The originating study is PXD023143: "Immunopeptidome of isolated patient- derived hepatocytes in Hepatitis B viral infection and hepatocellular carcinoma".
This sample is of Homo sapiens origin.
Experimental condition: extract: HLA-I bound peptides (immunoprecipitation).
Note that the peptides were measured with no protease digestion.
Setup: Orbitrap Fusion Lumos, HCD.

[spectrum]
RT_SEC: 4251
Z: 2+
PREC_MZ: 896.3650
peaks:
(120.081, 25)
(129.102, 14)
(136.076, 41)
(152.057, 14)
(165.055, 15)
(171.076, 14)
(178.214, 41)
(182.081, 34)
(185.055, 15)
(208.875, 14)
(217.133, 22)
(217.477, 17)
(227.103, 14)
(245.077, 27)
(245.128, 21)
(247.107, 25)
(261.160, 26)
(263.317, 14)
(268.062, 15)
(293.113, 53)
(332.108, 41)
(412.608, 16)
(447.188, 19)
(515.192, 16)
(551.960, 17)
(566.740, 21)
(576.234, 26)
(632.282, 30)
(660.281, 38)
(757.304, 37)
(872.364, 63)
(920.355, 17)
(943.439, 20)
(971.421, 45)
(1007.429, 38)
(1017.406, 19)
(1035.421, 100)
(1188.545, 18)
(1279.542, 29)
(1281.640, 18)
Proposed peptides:
1) FLM[Oxidation]DHPDYPFSDEY, secure
Modified residues: oxidation on M3
Elemental formula: C83H106N16O27S
Cleavages seen: 7 of 13
Protein match: Aldo-keto reductase family 1 member C4 (AKR1C4, P17516)
Protein positions: 310-323
Organism: Homo sapiens
Precursor neutral mass: 1790.715 Da
Residues the ladder does not order: F1-L2, M3-H5, P6-D7, S11-E13
Labelled peaks:
120.081 imm F
136.076 imm Y
182.081 y1
217.133 internal-PF-CO
245.077 internal-DE
245.128 internal-PF
261.160 b2
293.113 y2-H2O
332.108 internal-SDE
447.188 internal-PFSD
566.740 b9++
632.282 a5
660.281 b5
757.304 y6
872.364 b7
920.355 y7
971.421 b8-CH4SO
1007.429 a8
1017.406 b8-H2O
1035.421 b8
1279.542 b10